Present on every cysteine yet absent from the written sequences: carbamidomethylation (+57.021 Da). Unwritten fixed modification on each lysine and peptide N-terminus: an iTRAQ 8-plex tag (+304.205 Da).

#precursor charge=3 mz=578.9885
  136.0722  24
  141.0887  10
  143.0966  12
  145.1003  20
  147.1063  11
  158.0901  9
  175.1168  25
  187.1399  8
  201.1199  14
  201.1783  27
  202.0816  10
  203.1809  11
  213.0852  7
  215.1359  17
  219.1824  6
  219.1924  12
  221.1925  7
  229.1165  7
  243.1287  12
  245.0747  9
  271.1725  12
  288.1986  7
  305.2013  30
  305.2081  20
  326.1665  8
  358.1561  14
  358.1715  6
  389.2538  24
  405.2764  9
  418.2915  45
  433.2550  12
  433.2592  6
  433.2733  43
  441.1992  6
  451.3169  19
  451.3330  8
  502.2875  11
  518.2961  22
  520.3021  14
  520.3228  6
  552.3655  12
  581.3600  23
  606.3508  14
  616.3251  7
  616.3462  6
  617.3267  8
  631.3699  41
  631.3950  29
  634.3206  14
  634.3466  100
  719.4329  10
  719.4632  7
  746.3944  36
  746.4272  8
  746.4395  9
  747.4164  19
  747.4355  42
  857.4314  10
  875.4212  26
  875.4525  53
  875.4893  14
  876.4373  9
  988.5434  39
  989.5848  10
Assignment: QSNILEDLETLR, probability 99%
Modified residues: only the fixed ones
Elemental formula: C67[13C]7H127N20[15N]O26
Theoretical neutral mass: 1733.9466 Da
Precursor error: -1.7 ppm
Share of listed intensity explained: 48%
Bond coverage: 11 of 11
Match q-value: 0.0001
Annotated peaks: 634.3466 (b3), 875.4525 (y7), 433.2733 (b1), 747.4355 (b4), 631.3699 (y5), 988.5434 (y8), 746.3944 (y6), 175.1168 (y1), 389.2538 (y3), 518.2961 (y4), 520.3021 (b2), 606.3508 (a3), 271.1725 (y2-NH3), 502.2875 (b2-H2O), 719.4329 (a4), 857.4314 (y7-H2O), 202.0816 (internal SN), 158.0901 (y1-NH3), 405.2764 (a1), 617.3267 (b3-NH3), 616.3251 (b3-H2O), 288.1986 (y2)

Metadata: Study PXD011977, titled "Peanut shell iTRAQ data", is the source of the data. The origin of the sample is Arachis hypogaea. Conditions of this sample: run type: fraction series; material: shell; extract: high-pH reversed-phase peptide fraction; itraq channels: mixed treatment conditions. Enzyme used for proteolysis: trypsin. For these measurements the instrument was TripleTOF 5600.